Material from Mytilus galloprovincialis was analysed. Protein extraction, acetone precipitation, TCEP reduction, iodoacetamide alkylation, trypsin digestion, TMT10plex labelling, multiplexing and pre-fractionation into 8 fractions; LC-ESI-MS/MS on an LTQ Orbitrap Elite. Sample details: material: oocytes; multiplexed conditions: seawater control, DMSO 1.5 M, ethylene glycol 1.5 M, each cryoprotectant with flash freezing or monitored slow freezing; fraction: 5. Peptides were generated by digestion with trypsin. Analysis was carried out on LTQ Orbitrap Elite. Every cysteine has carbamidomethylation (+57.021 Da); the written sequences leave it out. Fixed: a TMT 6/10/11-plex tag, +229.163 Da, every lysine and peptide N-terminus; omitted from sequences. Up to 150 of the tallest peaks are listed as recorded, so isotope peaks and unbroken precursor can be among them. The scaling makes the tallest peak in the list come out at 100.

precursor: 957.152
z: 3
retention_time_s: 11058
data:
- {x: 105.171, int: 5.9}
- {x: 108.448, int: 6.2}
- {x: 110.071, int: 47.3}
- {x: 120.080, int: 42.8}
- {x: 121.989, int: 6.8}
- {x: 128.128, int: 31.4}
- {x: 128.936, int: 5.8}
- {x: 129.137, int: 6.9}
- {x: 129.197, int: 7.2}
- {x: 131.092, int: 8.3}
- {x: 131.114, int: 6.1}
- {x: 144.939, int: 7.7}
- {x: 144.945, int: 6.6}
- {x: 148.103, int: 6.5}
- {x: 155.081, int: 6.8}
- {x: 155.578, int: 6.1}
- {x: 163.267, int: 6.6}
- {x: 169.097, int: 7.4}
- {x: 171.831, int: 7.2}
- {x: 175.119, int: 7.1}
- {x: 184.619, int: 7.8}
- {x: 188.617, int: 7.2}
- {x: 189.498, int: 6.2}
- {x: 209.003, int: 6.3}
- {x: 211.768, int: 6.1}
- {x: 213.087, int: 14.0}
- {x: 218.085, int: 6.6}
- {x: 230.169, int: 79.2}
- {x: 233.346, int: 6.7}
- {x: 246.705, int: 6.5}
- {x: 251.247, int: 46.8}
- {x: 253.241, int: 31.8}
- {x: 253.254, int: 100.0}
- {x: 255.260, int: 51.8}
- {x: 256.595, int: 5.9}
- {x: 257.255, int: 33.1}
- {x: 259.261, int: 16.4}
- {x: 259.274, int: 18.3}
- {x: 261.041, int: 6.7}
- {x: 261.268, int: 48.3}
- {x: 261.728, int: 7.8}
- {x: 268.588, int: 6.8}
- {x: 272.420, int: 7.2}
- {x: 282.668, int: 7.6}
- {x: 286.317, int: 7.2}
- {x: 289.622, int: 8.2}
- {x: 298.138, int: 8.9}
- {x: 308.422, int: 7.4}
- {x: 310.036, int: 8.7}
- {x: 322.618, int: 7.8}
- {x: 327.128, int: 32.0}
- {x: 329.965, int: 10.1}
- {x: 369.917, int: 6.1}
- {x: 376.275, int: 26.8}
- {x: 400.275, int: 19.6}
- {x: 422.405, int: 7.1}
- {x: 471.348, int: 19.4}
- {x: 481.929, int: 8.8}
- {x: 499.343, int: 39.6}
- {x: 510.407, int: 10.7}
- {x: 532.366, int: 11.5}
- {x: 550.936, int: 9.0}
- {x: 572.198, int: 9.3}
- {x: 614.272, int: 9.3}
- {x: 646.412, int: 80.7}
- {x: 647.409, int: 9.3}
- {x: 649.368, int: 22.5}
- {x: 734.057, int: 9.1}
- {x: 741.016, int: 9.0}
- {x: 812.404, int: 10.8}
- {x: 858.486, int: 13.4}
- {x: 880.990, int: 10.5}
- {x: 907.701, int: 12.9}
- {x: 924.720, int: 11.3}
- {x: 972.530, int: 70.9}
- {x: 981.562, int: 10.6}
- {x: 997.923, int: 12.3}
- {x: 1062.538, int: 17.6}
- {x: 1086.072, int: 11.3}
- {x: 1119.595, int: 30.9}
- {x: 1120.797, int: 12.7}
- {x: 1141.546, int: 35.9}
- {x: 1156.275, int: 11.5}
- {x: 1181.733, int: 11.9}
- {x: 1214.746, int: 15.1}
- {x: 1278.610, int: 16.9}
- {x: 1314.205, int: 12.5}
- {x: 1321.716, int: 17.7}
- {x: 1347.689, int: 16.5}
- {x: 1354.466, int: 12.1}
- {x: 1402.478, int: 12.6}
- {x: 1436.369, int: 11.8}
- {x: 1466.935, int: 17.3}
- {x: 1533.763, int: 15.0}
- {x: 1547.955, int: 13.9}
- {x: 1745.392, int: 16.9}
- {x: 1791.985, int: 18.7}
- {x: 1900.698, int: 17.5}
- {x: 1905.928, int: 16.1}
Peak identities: 376.275 -> y1 +K; 649.368 -> y4 +GTD; 1141.546 -> y8; 1278.610 -> y9 +H; 400.275 -> b2 +IG; 499.343 -> b3 +V; 646.412 -> b4 +F; 858.486 -> b6 +PD; 972.530 -> b7 +N; 1119.595 -> b8 +F; 1347.689 -> b10 +VE; 471.348 -> a3; 327.128 -> internal PDN; 110.071 -> imm(H); 120.080 -> imm(F); 230.169 -> tag ion; 128.128 -> tag reporter; 129.137 -> tag reporter; 647.409 -> b4 isotope
Match: IGVFPDNFVELMHTDEFGTDK
Posterior probability: 0.99
Mods: only the fixed ones; Calculated mass: 2868.4410 Da; Matched intensity: 38%; Backbone bonds with an ion: 11 of 20; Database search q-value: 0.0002; Protein: CD2-associated protein (MGAL_10B038429, A0A8B6DV30); Protein's organism: Mytilus galloprovincialis; Observed mass: 2868.434 Da; Residues the ladder does not order: I1-G2, P5-D6, V9-E10, L11-M12, T14-F17, G18-D20